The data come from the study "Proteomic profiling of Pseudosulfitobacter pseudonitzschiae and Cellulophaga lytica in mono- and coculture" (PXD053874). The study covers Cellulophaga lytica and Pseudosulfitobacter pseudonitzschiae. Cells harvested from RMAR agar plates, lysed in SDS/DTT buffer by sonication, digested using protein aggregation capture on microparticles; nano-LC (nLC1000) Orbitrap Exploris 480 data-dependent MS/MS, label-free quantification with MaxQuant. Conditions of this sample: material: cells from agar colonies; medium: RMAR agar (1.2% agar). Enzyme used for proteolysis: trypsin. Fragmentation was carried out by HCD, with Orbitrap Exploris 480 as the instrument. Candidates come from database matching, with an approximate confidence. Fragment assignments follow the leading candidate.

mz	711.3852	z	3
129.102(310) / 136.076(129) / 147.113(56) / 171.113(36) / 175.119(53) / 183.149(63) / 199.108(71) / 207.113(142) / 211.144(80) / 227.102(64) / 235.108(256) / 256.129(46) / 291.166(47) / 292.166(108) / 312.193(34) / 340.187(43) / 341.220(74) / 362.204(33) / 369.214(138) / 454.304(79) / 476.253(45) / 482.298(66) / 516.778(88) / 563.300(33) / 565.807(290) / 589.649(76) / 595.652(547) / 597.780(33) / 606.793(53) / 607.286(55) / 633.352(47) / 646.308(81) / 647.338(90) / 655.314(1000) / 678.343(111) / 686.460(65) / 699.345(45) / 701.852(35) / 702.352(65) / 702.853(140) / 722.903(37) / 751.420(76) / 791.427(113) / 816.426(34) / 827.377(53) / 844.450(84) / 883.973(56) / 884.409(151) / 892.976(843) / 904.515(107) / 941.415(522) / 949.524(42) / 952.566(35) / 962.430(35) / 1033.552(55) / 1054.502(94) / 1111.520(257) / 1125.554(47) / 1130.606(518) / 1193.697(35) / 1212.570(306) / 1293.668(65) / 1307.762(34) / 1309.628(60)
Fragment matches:
  175.12 y1 +R
  686.46 y6
  952.57 y8 +EH
  1193.70 y10 +LQ
  1307.76 y11 +N
  722.90 y12^2 +H
  751.42 y13^2 +G
  844.45 y15^2 +GE
  892.98 y16^2 +P
  595.65 y16^3
  949.52 y17^2 +I
  633.35 y17^3
  235.11 b2 +AY
  1309.63 b12
  655.31 b12^2
  883.97 y16-H2O^2
  646.31 b12-H2O^2
  207.11 a2
  136.08 Imm-Y
Interpretation: AYIPGEGHNLQEHSIVLVR [very strong, 99%]
PTMs: none; Error: +7.7 ppm; Explained intensity: 43%; Bonds covered: 11 of 18; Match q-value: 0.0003; From protein: Small ribosomal subunit protein uS12 (rpsL, F0REY8); Neutral mass: 2131.134 Da; Specificity: one end was not made by the enzyme; Order taken from the database: A1-Y2, G5-E6, L10-Q11, S14-V18